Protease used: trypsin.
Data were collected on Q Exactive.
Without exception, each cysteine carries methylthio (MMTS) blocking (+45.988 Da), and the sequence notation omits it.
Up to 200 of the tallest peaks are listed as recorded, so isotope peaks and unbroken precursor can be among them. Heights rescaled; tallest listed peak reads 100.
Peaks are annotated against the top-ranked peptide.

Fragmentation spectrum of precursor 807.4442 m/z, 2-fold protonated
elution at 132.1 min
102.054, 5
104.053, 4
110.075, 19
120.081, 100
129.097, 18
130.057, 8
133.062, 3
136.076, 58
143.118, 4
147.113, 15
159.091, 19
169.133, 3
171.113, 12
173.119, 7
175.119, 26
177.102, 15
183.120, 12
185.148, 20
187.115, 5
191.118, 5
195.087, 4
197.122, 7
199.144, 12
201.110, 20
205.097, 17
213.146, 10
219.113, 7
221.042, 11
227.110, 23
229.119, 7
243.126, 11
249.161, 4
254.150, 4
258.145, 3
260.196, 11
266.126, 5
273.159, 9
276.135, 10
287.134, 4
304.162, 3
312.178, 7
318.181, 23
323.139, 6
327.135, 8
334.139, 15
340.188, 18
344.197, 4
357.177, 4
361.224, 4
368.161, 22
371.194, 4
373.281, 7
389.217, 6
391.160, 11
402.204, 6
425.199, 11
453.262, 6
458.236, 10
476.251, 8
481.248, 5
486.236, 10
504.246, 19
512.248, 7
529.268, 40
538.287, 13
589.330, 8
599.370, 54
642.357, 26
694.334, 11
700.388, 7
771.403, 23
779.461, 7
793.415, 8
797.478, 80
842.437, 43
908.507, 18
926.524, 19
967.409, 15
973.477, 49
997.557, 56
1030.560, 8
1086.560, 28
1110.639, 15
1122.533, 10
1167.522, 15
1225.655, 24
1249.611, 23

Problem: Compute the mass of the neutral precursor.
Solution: (m/z − 1.00728) × 2 = 1612.874 Da.

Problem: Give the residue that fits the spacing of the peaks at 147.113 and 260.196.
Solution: Between the peaks lies a gap of 113.083, matching leucine or isoleucine (L/I), for which the residue mass is 113.084.

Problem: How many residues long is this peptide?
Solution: A total of 15 residues.

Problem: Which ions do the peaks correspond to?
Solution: 147.113: y1, 260.196: y2, 373.281: y3, 599.370: y5, 797.478: y7, 926.524: y8, 997.557: y9, 1110.639: y10, 1225.655: y11, 171.113: b2, 318.181: b3, 389.217: b4, 504.246: b5, 779.461: y7-H2O, 908.507: y8-H2O, 486.236: b5-H2O, 143.118: a2, 361.224: a4, 476.251: a5, 276.135: internal GFA, 334.139: internal FAD, 340.188: internal PEI, 371.194: internal ADLA, 391.160: internal GFAD, 538.287: internal PTPEI, 102.054: imm E, 120.081: imm F

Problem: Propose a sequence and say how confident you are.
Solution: LGFADLAEPTPEILK
Reliability: 0.99